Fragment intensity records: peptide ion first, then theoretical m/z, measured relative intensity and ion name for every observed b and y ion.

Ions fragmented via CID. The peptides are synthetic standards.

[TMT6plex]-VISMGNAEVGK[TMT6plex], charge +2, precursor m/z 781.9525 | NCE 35
(329.239, 76) "b1"
(376.276, 24) "y1"
(433.297, 68) "y2"
(442.323, 62) "b2"
(452.258, 1) "y7^2+"
(529.355, 48) "b3"
(532.366, 81) "y3"
(561.295, 2) "y9^2+"
(617.837, 1) "y10^2+"
(660.395, 33) "b4"
(661.408, 44) "y4"
(717.417, 27) "b5"
(732.445, 32) "y5"
(831.460, 28) "b6"
(846.488, 20) "y6"
(902.497, 31) "b7"
(903.510, 92) "y7"
(1031.539, 62) "b8"
(1034.550, 39) "y8"
(1121.582, 100) "y9"
(1130.608, 38) "b9"
(1187.629, 14) "b10"
(1234.666, 80) "y10"

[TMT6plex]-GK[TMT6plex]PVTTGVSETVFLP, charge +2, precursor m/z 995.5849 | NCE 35
(707.919, 3) "b10^2+"
(758.443, 9) "b11^2+"
(807.977, 25) "b12^2+"
(881.511, 77) "b13^2+"
(938.053, 100) "b14^2+"

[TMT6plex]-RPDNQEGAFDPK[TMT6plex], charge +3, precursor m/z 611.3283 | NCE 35
(237.168, 2) "y2^2+"
(376.276, 4) "y1"
(386.271, 2) "b1"
(473.328, 100) "y2"
(485.251, 10) "b6^2+"
(496.766, 1) "y7^2+"
(513.762, 5) "b7^2+"
(588.355, 4) "y3"
(598.351, 6) "b3"
(622.815, 5) "b9^2+"
(680.328, 2) "b10^2+"
(735.424, 3) "y4"
(840.453, 1) "b5"
(863.482, 4) "y6"
(1097.554, 2) "b8"
(1234.627, 4) "y9"
(1359.649, 2) "b10"

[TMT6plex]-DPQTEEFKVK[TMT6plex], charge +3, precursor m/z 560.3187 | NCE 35
(302.223, 8) "y3^2+"
(345.197, 20) "b1"
(375.757, 17) "y4^2+"
(376.276, 100) "y1"
(440.279, 9) "y5^2+"
(442.250, 3) "b2"
(475.344, 87) "y2"
(504.800, 14) "y6^2+"
(555.324, 23) "y7^2+"
(570.308, 9) "b3"
(602.806, 5) "b8^2+"
(603.439, 20) "y3"
(619.353, 3) "y8^2+"
(652.340, 19) "b9^2+"
(667.880, 41) "y9^2+"
(671.356, 8) "b4"
(750.508, 14) "y4"
(800.399, 15) "b5"
(879.550, 3) "y5"
(929.441, 27) "b6"
(1076.510, 17) "b7"

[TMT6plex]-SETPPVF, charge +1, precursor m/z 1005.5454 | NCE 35
(317.202, 6) "b1"
(362.207, 4) "y3"
(446.245, 40) "b2"
(459.260, 53) "y4"
(547.292, 100) "b3"
(560.308, 2) "y5"
(644.345, 3) "b4"
(741.398, 3) "b5"
(840.466, 65) "b6"

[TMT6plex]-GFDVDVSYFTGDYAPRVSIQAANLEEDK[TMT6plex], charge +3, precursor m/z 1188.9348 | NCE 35
(375.198, 2) "y4^2+"
(376.276, 15) "y1"
(434.260, 2) "b2"
(491.303, 4) "y2"
(549.287, 13) "b3"
(620.345, 6) "y3"
(648.355, 4) "b4"
(763.382, 32) "b5"
(773.420, 2) "y12^2+"
(851.470, 2) "y13^2+"
(862.451, 11) "b6"
(899.997, 19) "y14^2+"
(935.515, 8) "y15^2+"
(949.483, 6) "b7"
(976.515, 11) "y6"
(1010.486, 6) "b16^2+"
(1017.047, 70) "y16^2+"
(1047.552, 6) "y7"
(1060.020, 11) "b17^2+"
(1074.560, 8) "y17^2+"
(1103.071, 15) "y18^2+"
(1112.546, 6) "b8"
(1118.589, 8) "y8"
(1153.595, 100) "y19^2+"
(1160.078, 17) "b19^2+"
(1224.108, 11) "b20^2+"
(1227.129, 13) "y20^2+"
(1246.648, 9) "y9"
(1259.615, 13) "b9"
(1295.145, 6) "b22^2+"
(1308.661, 9) "y21^2+"
(1352.177, 21) "y22^2+"
(1359.732, 4) "y10"
(1360.662, 8) "b10"
(1401.711, 57) "y23^2+"
(1408.708, 6) "b24^2+"
(1417.684, 6) "b11"
(1446.764, 6) "y11"
(1459.224, 9) "y24^2+"
(1473.230, 8) "b25^2+"
(1508.759, 30) "y25^2+"
(1532.711, 32) "b12"
(1537.751, 8) "b26^2+"
(1545.832, 6) "y12"
(1566.272, 4) "y26^2+"
(1595.264, 70) "b27^2+"
(1639.806, 4) "y27^2+"
(1695.774, 15) "b13"
(1766.811, 6) "b14"

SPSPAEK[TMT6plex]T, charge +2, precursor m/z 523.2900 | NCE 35
(185.092, 13) "b2"
(272.124, 10) "b3"
(339.205, 2) "y4^2+"
(369.177, 1) "b4"
(387.732, 100) "y5^2+"
(431.248, 61) "y6^2+"
(440.214, 3) "b5"
(463.761, 40) "b7^2+"
(477.323, 26) "y2"
(479.774, 9) "y7^2+"
(569.257, 5) "b6"
(606.366, 28) "y3"
(677.403, 16) "y4"
(774.456, 61) "y5"
(861.488, 16) "y6"

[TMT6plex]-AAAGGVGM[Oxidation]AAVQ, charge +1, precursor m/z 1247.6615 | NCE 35
(372.244, 2) "b2"
(443.282, 6) "b3"
(500.303, 5) "b4"
(557.324, 11) "b5"
(656.393, 26) "b6"
(713.414, 14) "b7"
(805.387, 2) "y9"
(860.450, 14) "b8"
(876.424, 1) "y10"
(931.487, 18) "b9"
(947.461, 2) "y11"
(1002.524, 47) "b10"
(1101.592, 100) "b11"

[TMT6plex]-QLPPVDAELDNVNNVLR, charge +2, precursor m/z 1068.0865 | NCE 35
(358.229, 29) "b1"
(387.271, 2) "y3"
(471.313, 55) "b2"
(472.251, 17) "y8^2+"
(568.366, 2) "b3"
(593.315, 2) "y10^2+"
(615.357, 2) "y5"
(665.418, 1) "b4"
(714.426, 4) "y6"
(764.487, 8) "b5"
(784.407, 4) "y14^2+"
(828.469, 76) "y7"
(832.934, 34) "y15^2+"
(879.514, 68) "b6"
(889.476, 3) "y16^2+"
(943.496, 5) "y8"
(950.551, 9) "b7"
(1056.580, 13) "y9"
(1079.593, 6) "b8"
(1185.622, 4) "y10"
(1192.677, 5) "b9"
(1256.659, 80) "y11"
(1307.704, 37) "b10"
(1371.686, 12) "y12"
(1421.747, 5) "b11"
(1470.755, 4) "y13"
(1520.816, 4) "b12"
(1567.807, 18) "y14"
(1664.860, 100) "y15"
(1777.944, 13) "y16"
(1961.054, 2) "b16"

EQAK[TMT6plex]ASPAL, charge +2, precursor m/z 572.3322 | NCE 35
(203.139, 3) "y2"
(258.108, 2) "b2"
(300.192, 92) "y3"
(329.146, 2) "b3"
(343.705, 1) "b4^2+"
(379.224, 1) "b5^2+"
(387.224, 21) "y4"
(408.263, 1) "y6^2+"
(422.740, 8) "b6^2+"
(443.782, 5) "y7^2+"
(458.261, 25) "y5"
(471.266, 7) "b7^2+"
(506.785, 54) "b8^2+"
(507.811, 12) "y8^2+"
(686.403, 13) "b4"
(757.441, 19) "b5"
(815.519, 6) "y6"
(844.473, 100) "b6"
(886.556, 8) "y7"

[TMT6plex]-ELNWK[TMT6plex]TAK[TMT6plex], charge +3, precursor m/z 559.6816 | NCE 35
(188.642, 4) "y1^2+"
(359.213, 30) "b1"
(376.276, 27) "y1"
(447.313, 20) "y2"
(453.313, 15) "y4^2+"
(472.297, 15) "b2"
(546.352, 34) "y5^2+"
(548.361, 40) "y3"
(565.342, 21) "b5^2+"
(586.340, 24) "b3"
(603.374, 25) "y6^2+"
(615.866, 24) "b6^2+"
(651.385, 17) "b7^2+"
(659.916, 100) "y7^2+"
(772.419, 10) "b4"
(905.618, 4) "y4"
(1091.698, 1) "y5"
(1129.677, 1) "b5"